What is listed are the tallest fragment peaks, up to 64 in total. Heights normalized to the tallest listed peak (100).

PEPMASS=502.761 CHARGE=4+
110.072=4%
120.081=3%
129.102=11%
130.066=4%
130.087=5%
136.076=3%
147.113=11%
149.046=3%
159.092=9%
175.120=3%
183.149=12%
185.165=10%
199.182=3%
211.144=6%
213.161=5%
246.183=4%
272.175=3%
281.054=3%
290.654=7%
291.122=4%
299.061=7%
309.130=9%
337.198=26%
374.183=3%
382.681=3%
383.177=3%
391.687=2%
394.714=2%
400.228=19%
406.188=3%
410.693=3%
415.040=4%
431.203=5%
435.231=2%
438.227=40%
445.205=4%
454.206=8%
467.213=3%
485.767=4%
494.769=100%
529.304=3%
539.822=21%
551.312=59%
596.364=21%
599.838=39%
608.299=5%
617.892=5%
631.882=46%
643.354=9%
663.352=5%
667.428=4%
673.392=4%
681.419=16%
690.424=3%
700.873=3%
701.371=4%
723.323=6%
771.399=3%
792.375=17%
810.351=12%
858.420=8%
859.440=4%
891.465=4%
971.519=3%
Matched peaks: y1 175.120, y3^3+ 130.087, y5 673.392, y5^2+ 337.198, y6^2+ 394.714, y7^2+ 438.227, y8^2+ 494.769, y9^2+ 551.312, y10^2+ 599.838, y10^3+ 400.228, y11^2+ 643.354, y12^2+ 700.873, b3 309.130, b5 608.299, b6 723.323, b7 810.351, b8^2+ 454.206, y7-NH3 858.420, y8-H2O^2+ 485.767, b3-H2O 291.122, b8-H2O^2+ 445.205, internal PL-CO 183.149, internal PL 211.144, Imm-H 110.072, Imm-W 159.092, y12^2+ iso1 701.371
Possible sequences:
* GNHWLDSPLISDWVRGR, probability 99%
Modifications: none; Theoretical neutral mass: 2007.0075 Da; Matched intensity: 60%; Source protein: Sialate O-acetylesterase domain-containing protein (Amuc_0454, B2UNI0); Protein positions: 234-250; Species: Akkermansia muciniphila; Measured neutral mass: 2007.015 Da; Residues the ladder does not order: G1-H3, W4-L5, W13-V14, R15-G16

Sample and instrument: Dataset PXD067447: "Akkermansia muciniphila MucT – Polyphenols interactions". This one is from Akkermansia muciniphila ATCC BAA-835. Conditions of this sample: strain: MucT (ATCC BAA-835); material: cells; medium: basal medium; treatment: vehicle control; time: 12 h. Cleavage enzyme: trypsin. Mass spectrometer: Orbitrap Exploris 480. Fragmentation method: HCD.